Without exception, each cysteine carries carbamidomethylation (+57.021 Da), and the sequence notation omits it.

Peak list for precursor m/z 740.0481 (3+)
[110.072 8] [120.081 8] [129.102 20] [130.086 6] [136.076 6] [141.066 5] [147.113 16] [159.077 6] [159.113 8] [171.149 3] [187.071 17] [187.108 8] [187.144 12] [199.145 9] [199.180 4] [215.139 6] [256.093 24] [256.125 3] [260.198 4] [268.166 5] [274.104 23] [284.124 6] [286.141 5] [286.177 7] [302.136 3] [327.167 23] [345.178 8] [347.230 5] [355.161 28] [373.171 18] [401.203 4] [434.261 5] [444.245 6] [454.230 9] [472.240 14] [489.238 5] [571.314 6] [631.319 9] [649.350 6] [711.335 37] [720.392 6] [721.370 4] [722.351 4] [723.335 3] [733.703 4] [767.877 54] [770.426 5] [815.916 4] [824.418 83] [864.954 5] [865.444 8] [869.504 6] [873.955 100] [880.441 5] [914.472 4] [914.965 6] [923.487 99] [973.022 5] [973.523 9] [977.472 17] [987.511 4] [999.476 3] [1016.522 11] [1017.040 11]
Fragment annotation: y1-H2O (129.10); y1-NH3 (130.09); y1 (147.11); a2 (159.08); internal SV-CO (159.11); internal VV-CO (171.15); b2 (187.07); internal SV (187.11); internal VV (199.15); b3-H2O (256.09); y2 (260.20); internal SVV-H2O (268.17); b3 (274.10); internal DSV-H2O (284.12); internal SVV (286.18); internal DSV (302.14); a4 (345.18); y3 (347.23); b4-H2O (355.16); b4 (373.17); internal DSVV (401.20); y4 (434.26); a5 (444.25); b5-H2O (454.23); b5 (472.24); y9²⁺ (489.24); b6 (571.31); y11²⁺ (631.32); y6 (649.35); y12²⁺ (711.34); y7 (720.39); y13²⁺ (767.88); y14²⁺ (824.42); y15-H2O²⁺ (864.95); y15-NH3²⁺ (865.44); y15²⁺ (873.96); y16-H2O²⁺ (914.47); y16-NH3²⁺ (914.97); y16²⁺ (923.49); y17²⁺ (973.02); y17²⁺ iso1 (973.52); y9 (977.47)
Putative peptide: ADSVVVLLCRQPCASQSSLK
Match probability: 99%
Other candidates: none found
Molecular formula: C92H160N28O31S2
Theoretical neutral mass: 2217.1246 Da
Precursor error: -0.9 ppm
Order not shown by the fragments: A1-D2, R10-Q11, P12-C13, S15-Q16

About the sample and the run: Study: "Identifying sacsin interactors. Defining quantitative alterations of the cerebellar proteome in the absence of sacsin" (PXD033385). Species in the dataset: Homo sapiens and Mus musculus. The sample: strain: C57BL/6; material: cerebellum; genotype: wild type; extract: whole tissue lysate (8 M urea); method: Orbitrap Exploris 480. Digested with trypsin. The spectra were recorded with HCD fragmentation.